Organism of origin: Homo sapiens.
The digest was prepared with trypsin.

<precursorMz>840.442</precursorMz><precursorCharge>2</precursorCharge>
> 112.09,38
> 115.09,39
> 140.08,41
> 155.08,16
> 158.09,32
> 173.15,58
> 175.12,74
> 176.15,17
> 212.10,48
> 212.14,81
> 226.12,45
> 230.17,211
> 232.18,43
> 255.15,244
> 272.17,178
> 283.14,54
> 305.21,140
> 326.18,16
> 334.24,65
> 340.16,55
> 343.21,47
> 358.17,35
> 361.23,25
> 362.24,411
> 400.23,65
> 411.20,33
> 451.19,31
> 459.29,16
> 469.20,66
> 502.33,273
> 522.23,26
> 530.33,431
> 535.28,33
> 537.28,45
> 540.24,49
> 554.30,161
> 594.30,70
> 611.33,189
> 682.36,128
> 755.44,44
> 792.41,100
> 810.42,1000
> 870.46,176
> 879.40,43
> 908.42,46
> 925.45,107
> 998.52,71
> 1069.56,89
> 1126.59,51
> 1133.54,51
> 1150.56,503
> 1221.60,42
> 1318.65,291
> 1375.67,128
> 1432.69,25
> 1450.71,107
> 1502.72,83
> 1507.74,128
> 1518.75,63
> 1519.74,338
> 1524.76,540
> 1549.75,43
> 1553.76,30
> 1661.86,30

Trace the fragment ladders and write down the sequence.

A neutral mass of 1678.869 Da follows from the precursor at m/z 840.442 with charge 2+.

The y-ion series, read from the C-terminus, with a start of 19.018 (water plus a proton):
y1 175.12: +156.10 = R
y2 272.17: +97.05 = P
y3 343.21: +71.04 = A
y4 400.23: +57.02 = G
y6 554.30: +154.07 = possibly G + P
y7 611.33: +57.03 = G
y8 682.36: +71.03 = A
y9 810.42: +128.06 = Q
y10 925.45: +115.03 = D
y12 1150.56: +225.11 = possibly P + Q
y13 1221.60: +71.04 = A
y14 1318.65: +97.05 = P
Step from the final y ion to the whole peptide (MH+): 361.23 = G with the terminal +304.21

For the b series, read from the N-terminus and start from a proton (1.007):
b1 362.24: +361.23 = G with the terminal +304.21
b2 459.29: +97.05 = P
b3 530.33: +71.04 = A
b5 755.44: +225.11 = possibly P + Q
b6 870.46: +115.02 = D
b7 998.52: +128.06 = Q
b8 1069.56: +71.04 = A
b9 1126.59: +57.03 = G

These steps get as far as (+304.21)-GPA[225.11 Da]DQAG[154.07 Da]GAPR, leaving the gaps open.

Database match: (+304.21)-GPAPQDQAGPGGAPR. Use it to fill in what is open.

The gap of 225.11 is PQ, calculated 225.111.
The gap of 154.07 is PG, calculated 154.074.
Whole peptide: calculated 1678.871 Da, measured 1678.869.

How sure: 99%
Marked peaks:
m/z 112.09: imm R-NH3
m/z 158.09: y1-NH3
m/z 175.12: y1
m/z 212.10: int. GPG
m/z 226.12: int. PQ
m/z 255.15: y2-NH3
m/z 272.17: y2
m/z 283.14: int. AGPG
m/z 305.21: tag ion
m/z 326.18: y3-NH3
m/z 334.24: a1
m/z 343.21: y3
m/z 362.24: b1
m/z 400.23: y4
m/z 459.29: b2
m/z 469.20: int. PQDQ
m/z 502.33: a3
m/z 530.33: b3
m/z 537.28: y6-NH3
m/z 540.24: int. PQDQA
m/z 554.30: y6
m/z 594.30: y7-NH3
m/z 611.33: y7
m/z 682.36: y8
m/z 755.44: b5
m/z 810.42: y9
m/z 870.46: b6
m/z 908.42: y10-NH3
m/z 925.45: y10
m/z 998.52: b7
m/z 1069.56: b8
m/z 1126.59: b9
m/z 1133.54: y12-NH3
m/z 1150.56: y12
m/z 1221.60: y13
m/z 1318.65: y14